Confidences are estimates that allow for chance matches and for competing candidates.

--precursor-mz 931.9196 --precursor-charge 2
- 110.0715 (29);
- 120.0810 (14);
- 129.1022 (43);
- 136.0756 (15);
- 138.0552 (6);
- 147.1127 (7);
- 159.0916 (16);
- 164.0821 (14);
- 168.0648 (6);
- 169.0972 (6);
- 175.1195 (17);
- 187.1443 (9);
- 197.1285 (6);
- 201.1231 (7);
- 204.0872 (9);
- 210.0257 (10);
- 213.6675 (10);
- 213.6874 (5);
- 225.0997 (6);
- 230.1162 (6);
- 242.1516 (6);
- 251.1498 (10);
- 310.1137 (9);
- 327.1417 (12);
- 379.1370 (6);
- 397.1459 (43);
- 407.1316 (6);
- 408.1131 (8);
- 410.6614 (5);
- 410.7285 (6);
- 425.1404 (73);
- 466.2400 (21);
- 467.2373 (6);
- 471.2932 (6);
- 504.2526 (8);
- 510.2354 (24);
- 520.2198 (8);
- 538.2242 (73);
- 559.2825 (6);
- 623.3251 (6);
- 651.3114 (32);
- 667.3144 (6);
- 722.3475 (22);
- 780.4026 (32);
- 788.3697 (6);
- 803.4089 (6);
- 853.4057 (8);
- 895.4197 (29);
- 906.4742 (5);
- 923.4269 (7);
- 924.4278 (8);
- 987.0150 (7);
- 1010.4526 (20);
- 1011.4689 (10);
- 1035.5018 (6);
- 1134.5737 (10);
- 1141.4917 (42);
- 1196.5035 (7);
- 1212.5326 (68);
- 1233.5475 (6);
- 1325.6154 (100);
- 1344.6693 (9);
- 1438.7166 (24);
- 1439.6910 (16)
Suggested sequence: N[Deamidated]GDHILAMDDLYGGTNR
Assignment confidence: fairly high
Modifications: deamidation on N1 | Calculated monoisotopic mass: 1861.8265 Da | Bonds covered: 10 of 16 | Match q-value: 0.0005 | Source protein: cystathionine gamma-lyase (DPMN_174791, A0A9D4E7T7) | Precursor neutral mass: 1861.825 Da
Fragment assignments: 175.12: y1 | 504.25: y5 | 667.31: y6 | 780.40: y7 | 895.42: y8 | 1010.45: y9 | 1141.49: y10 | 1212.53: y11 | 1325.62: y12 | 1438.72: y13 | 425.14: b4 | 538.22: b5 | 651.31: b6 | 722.35: b7 | 407.13: b4-H2O | 408.11: b4-NH3 | 520.22: b5-H2O | 397.15: a4 | 251.15: internal HI | 310.11: internal GDH | 110.07: imm(H) | 136.08: imm(Y)

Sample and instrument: The biological source of the sample is Dreissena rostriformis bugensis. Digestive gland lysed in urea/thiourea/CHAPS buffer, sonicated, reduced, alkylated and trypsin-digested in solution; nano-LC on PepMap C18 (50 cm) with 170 min gradient; Q Exactive HF-X data-dependent acquisition, top 15. Protein cleavage by trypsin. The data come from Q Exactive HF-X.